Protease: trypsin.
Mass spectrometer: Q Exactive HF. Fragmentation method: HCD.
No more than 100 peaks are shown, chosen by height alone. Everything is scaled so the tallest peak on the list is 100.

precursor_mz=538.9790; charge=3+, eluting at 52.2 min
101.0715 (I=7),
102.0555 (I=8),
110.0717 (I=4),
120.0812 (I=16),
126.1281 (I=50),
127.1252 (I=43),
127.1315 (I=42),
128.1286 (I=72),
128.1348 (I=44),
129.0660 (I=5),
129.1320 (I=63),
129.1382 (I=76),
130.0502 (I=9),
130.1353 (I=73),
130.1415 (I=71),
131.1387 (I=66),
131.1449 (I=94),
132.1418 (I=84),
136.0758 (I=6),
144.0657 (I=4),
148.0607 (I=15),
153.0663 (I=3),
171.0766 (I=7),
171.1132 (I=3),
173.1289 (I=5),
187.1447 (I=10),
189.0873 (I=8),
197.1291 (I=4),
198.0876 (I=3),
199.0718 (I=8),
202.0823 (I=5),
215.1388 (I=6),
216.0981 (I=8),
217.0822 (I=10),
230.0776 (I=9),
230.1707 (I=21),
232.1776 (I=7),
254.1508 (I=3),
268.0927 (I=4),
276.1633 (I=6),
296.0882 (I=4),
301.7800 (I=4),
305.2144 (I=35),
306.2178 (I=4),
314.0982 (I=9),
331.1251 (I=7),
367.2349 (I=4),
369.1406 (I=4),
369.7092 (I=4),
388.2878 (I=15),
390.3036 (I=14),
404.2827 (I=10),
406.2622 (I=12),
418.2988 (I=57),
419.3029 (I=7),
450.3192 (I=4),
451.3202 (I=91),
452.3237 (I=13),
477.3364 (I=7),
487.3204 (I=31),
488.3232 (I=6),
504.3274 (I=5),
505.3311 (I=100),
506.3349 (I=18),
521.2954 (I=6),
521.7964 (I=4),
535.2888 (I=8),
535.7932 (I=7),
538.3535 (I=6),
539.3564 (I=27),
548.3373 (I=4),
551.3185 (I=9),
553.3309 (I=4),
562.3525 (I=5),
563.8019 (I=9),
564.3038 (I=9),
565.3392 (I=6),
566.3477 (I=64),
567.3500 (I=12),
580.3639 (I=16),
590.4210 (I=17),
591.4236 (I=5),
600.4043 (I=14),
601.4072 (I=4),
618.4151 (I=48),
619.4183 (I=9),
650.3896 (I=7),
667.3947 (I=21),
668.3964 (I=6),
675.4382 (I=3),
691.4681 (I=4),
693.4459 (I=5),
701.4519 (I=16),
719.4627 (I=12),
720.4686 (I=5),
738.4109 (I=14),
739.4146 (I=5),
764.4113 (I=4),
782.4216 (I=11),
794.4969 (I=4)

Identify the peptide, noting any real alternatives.
(+304.21)-LSLTNDTDK(+304.21) [firm, 99%]

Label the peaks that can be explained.
reporter ion 126.1281; reporter ion 127.1252; reporter ion 127.1315; reporter ion 128.1286; reporter ion 128.1348; reporter ion 129.1320; reporter ion 129.1382; reporter ion 130.1353; reporter ion 130.1415; reporter ion 131.1387; reporter ion 131.1449; reporter ion 132.1418; internal-LT-CO 187.1447; internal-DT-CO 189.0873; internal-LT-H2O 197.1291; internal-TN-H2O 198.0876; internal-DT-H2O 199.0718; internal-ND-CO 202.0823; internal-LT 215.1388; internal-TN 216.0981; internal-DT 217.0822; internal-ND 230.0776; whole tag 305.2144; whole tag iso1 306.2178; internal-TND 331.1251; a1 390.3036; b1 418.2988; b1 iso1 419.3029; y1 451.3202; y1 iso1 452.3237; a2 477.3364; b2-H2O 487.3204; b2-H2O iso1 488.3232; b2 505.3311; b2 iso1 506.3349; y2-H2O 548.3373; y2 566.3477; y2 iso1 567.3500; a3 590.4210; a3 iso1 591.4236; b3-H2O 600.4043; b3-H2O iso1 601.4072; b3 618.4151; b3 iso1 619.4183; y3 667.3947; y3 iso1 668.3964; a4 691.4681; b4-H2O 701.4519; b4 719.4627; b4 iso1 720.4686; y4-H2O 764.4113; y4 782.4216

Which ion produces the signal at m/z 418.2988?
The signal at m/z 418.2988 corresponds to b1, namely the first residue (L), charge 1+.

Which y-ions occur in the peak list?
y1, y2, y3 and y4.

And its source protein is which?
Chaperone protein ClpB3, chloroplastic (CLPB3, Q9LF37), residues 503 to 511; number of other genes with the same peptide: 1.